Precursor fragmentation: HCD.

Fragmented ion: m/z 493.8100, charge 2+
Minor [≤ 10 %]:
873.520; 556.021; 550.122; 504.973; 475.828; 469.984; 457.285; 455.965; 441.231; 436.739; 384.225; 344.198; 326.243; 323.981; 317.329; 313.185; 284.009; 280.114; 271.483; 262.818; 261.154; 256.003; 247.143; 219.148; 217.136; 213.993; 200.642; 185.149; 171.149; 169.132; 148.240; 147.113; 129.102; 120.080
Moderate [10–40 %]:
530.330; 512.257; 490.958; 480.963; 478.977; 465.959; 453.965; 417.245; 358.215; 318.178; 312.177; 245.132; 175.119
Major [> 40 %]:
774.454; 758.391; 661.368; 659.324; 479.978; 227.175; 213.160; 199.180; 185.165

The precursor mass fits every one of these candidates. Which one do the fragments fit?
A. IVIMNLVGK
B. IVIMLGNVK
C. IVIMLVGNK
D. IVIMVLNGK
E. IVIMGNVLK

IVIMLVGNK, candidate C. Number of matched b and y ions: 8 for A, 9 for B, 11 for C, 9 for D and 8 for E.

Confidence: near certain
Matched peaks:
mz,ion
147.11,y1
261.15,y2
318.18,y3
417.25,y4
530.33,y5
661.37,y6
774.45,y7
873.52,y8
213.16,b2
326.24,b3
457.29,b4
129.10,y1-H2O
185.17,a2
217.14,internal IM-CO
245.13,internal IM
344.20,internal VIM
358.22,internal IML
384.23,internal LVGN